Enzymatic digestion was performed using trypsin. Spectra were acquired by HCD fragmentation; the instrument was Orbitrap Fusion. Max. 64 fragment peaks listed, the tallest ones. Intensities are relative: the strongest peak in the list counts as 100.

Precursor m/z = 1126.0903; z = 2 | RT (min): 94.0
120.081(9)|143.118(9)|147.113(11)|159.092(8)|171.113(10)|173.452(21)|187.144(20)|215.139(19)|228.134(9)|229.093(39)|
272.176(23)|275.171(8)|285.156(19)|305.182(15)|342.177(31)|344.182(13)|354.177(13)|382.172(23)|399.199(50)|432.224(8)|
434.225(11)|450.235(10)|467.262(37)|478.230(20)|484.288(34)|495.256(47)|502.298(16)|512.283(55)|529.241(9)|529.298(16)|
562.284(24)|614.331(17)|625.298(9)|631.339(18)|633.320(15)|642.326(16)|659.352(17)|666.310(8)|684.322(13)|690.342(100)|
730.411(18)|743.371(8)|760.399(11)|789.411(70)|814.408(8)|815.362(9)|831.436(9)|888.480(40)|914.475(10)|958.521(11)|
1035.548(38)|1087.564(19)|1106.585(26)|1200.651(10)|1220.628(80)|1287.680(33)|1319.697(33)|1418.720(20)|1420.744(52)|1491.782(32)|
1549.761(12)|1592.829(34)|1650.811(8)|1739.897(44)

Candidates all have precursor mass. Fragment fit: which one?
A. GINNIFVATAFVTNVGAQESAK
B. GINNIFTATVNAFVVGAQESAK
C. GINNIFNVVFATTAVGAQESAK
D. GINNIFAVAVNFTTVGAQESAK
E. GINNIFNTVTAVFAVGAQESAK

Option B. Totals of matched b and y ions: 14 for A, 23 for B, 14 for C, 14 for D and 15 for E.

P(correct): 0.99
Fragment annotation:
mz,ion
690.342,y7
1220.628,y12
789.411,y8
512.283,b5
1420.744,y14
399.199,b4
495.256,b5-NH3
1739.897,y17
888.480,y9
229.093,int(NN)
1035.548,y10
1592.829,y16
484.288,a5
1319.697,y13
1491.782,y15
342.177,int(INN)
1106.585,y11
562.284,y5
382.172,b4-NH3
285.156,b3
659.352,b6
642.326,b6-NH3
633.320,y6
305.182,y3
147.113,y1
434.225,y4
760.399,b7
914.475,b9-H2O
171.113,b2
143.118,a2
120.081,immonium F
228.134,int(IN)
831.436,b8
814.408,b8-NH3
743.371,b7-NH3
432.224,int(VNAF)